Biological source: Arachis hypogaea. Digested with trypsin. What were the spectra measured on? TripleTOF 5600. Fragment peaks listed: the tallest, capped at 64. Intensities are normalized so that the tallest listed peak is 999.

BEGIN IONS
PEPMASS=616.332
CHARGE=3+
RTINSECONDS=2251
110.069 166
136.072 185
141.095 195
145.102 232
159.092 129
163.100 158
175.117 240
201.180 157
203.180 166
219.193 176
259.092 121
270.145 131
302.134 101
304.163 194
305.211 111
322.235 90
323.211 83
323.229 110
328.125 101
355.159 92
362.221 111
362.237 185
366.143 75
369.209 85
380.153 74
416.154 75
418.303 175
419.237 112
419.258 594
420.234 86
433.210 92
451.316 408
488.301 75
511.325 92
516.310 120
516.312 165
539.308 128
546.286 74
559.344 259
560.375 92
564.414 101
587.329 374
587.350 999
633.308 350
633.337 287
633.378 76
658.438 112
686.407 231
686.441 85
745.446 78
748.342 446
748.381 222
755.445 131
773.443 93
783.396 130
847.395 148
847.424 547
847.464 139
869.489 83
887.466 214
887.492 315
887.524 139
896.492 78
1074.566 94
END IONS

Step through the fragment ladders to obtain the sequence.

The 3+ precursor at m/z 616.332 corresponds to a neutral mass of 1845.974 Da.

The y ions, taken from the C-terminus, build up from water plus a proton (19.018):
y1 175.117: +156.099 = R
y2 304.163: +129.046 = E
y3 433.210: +129.047 = E
y4 546.286: +113.076 = L/I
y5 633.308: +87.022 = S
y6 748.342: +115.034 = D
y7 847.424: +99.082 = V
Subtract the last y ion from the whole peptide (MH+): 999.56 = an unresolved gap

b ions in order from the N-terminus, measured from a proton (1.007):
b1 362.237: +361.230 = G with the terminal +304.21
b2 419.258: +57.021 = G
b3 516.310: +97.052 = P
b4 587.350: +71.040 = A
b5 686.407: +99.057 = V
b6 773.443: +87.036 = S
b7 887.492: +114.049 = N

Given the precursor mass, the b ion at 887.492 and the y ion at 847.424 break bonds that are 113.07 apart: L/I

Peptide matched to the spectrum: [iTRAQ8plex]-GGPAVSNIVDSLEER, computed mass 1845.974 Da. These steps cannot tell L from I.

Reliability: 99%
Explained peaks: 175.117 (y1), 259.092 (internal EE), 302.134 (internal VDS), 304.163 (y2), 305.211 (cleaved tag), 362.237 (b1), 419.258 (b2), 433.210 (y3), 516.310 (b3), 546.286 (y4), 587.350 (b4), 633.308 (y5), 686.407 (b5), 748.342 (y6), 755.445 (b6-H2O), 773.443 (b6), 847.424 (y7), 869.489 (b7-H2O), 887.492 (b7)